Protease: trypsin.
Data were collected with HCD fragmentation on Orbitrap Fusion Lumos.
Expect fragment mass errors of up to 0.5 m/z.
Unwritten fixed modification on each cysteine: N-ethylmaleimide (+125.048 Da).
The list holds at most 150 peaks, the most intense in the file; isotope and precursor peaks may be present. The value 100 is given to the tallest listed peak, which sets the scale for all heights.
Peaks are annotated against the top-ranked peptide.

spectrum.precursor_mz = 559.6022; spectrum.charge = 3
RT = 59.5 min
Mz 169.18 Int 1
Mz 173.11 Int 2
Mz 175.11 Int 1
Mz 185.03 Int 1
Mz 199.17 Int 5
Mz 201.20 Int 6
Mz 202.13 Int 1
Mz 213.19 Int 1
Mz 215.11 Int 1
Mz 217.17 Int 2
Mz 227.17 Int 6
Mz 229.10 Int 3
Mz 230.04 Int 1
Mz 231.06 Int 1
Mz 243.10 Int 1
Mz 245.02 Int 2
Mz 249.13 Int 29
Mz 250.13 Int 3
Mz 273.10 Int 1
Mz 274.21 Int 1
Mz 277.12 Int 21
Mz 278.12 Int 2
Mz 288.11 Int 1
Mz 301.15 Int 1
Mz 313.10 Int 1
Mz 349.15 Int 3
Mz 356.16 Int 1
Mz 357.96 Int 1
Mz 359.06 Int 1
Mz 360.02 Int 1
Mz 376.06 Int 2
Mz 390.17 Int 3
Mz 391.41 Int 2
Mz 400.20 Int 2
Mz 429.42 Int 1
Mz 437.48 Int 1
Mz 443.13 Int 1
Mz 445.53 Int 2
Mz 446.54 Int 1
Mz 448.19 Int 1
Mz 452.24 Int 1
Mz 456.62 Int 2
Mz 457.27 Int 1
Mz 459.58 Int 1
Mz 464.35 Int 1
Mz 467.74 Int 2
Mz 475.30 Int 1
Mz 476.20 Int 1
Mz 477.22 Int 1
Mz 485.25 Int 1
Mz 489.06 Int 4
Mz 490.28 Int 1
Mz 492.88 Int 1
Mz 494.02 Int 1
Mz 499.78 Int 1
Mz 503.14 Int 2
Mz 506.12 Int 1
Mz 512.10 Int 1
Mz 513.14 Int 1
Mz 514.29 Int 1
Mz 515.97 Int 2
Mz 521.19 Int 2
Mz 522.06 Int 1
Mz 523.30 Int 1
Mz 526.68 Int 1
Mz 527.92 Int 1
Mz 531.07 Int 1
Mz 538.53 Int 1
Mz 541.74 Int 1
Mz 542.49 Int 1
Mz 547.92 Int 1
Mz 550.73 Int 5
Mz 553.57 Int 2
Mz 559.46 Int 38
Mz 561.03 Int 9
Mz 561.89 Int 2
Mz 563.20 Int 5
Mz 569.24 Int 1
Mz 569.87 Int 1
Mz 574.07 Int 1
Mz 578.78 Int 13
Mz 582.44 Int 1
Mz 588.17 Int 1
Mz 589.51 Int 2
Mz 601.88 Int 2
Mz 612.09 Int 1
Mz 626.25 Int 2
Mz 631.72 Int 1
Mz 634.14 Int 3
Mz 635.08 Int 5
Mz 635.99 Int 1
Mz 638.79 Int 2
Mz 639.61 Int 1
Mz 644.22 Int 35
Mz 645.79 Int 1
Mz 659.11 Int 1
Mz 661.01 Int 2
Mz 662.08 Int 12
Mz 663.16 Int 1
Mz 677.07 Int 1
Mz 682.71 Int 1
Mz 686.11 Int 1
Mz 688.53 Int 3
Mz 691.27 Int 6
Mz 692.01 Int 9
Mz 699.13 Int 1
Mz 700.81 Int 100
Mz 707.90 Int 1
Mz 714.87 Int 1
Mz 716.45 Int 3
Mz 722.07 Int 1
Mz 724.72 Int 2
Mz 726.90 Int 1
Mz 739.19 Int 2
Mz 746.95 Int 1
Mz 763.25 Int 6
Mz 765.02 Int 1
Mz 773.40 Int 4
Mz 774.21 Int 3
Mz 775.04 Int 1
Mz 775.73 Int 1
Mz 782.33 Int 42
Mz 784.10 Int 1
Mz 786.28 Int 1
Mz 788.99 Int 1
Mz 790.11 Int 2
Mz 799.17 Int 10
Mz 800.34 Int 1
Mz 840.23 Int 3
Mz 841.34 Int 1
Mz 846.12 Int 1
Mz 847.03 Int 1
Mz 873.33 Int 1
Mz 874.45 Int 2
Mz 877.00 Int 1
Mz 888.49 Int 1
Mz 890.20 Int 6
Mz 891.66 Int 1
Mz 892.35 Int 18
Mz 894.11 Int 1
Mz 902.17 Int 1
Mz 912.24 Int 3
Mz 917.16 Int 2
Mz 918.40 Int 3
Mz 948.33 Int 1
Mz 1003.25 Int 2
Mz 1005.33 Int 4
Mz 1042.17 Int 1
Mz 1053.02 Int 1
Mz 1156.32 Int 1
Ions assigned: 349.15 y3 +SSR, 662.08 y6 +TPD, 799.17 y7 +H, 400.20 y7++, 912.24 y8 +I, 578.78 y10++ +DE, 644.22 y11++ +M, 700.81 y12++ +L, 782.33 y13++ +Y, 277.12 b2 +IY, 390.17 b3 +L, 503.14 b4-H2O, 249.13 a2, 692.01 y12-H2O++ or y12-NH3++, 553.57 prec-H2O+++, 663.16 y6 13C, 800.34 y7 13C
Top hit: IYLMDEIHTPDSSR
Chance of being right: 0.99
Mods: none
Molecular formula: C72H113N19O25S
Calculated mass: 1675.7876 Da
Precursor error: -1.7 ppm
Cleavages seen: 8 of 13
Precursor neutral mass: 1675.785 Da
Cleavage: one end was not made by the enzyme
Order not shown by the fragments: D5-E6, T9-D11, S12-R14